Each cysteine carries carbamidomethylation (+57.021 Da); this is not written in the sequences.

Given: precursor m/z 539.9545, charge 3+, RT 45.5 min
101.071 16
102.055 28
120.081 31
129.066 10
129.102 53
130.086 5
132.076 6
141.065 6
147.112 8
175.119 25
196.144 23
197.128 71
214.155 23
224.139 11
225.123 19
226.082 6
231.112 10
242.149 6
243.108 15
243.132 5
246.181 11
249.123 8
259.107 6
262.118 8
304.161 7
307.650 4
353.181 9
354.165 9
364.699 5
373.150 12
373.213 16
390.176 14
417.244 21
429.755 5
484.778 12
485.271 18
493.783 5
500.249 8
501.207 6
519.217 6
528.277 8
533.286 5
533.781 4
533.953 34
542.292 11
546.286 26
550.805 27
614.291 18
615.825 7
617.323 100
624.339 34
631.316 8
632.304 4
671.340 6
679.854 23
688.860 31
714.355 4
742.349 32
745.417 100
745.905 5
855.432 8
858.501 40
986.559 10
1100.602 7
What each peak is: 175.119 [y1 +R]; 304.161 [y2 +E]; 417.244 [y3 +I]; 546.286 [y4 +E]; 617.323 [y5 +A]; 745.417 [y6 +K]; 373.213 [y6++]; 858.501 [y7 +I]; 429.755 [y7++]; 986.559 [y8 +Q]; 493.783 [y8++]; 1100.602 [y9 +N]; 550.805 [y9++]; 624.339 [y10++ +F]; 688.860 [y11++ +E]; 242.149 [b2 +QL]; 632.304 [b5 +EFN]; 528.277 [y4-H2O]; 364.699 [y6-NH3++]; 484.778 [y8-H2O++]; 485.271 [y8-NH3++]; 542.292 [y9-NH3++]; 615.825 [y10-NH3++]; 679.854 [y11-H2O++]; 224.139 [b2-H2O]; 225.123 [b2-NH3]; 353.181 [b3-H2O]; 354.165 [b3-NH3]; 500.249 [b4-H2O]; 614.291 [b5-H2O]; 742.349 [b6-H2O]; 855.432 [b7-H2O]; 101.071 [a1]; 214.155 [a2]; 533.953 [prec-H2O+++]; 243.108 [int(NQ)]; 243.132 [int(LE)]; 262.118 [int(FN)]; 390.176 [int(FNQ)]; 519.217 [int(EFNQ)]; 102.055 [immonium E]; 120.081 [immonium F]
ID: QLEFNQIKAEIER (90%)
Modified residues: none
Error: -6.5 ppm
Observed mass: 1616.842 Da
Termini: one end was not made by the enzyme
Residues whose order the peaks leave open: Q1-L2

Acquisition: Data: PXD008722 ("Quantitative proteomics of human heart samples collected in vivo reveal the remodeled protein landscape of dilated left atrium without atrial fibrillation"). Source species: Homo sapiens. Sample details: material: right atrium biopsy; clinical group: mitral valve regurgitation; fraction: 12. Proteolysis was carried out with trypsin. Fragment spectra were generated by HCD and measured on Q Exactive.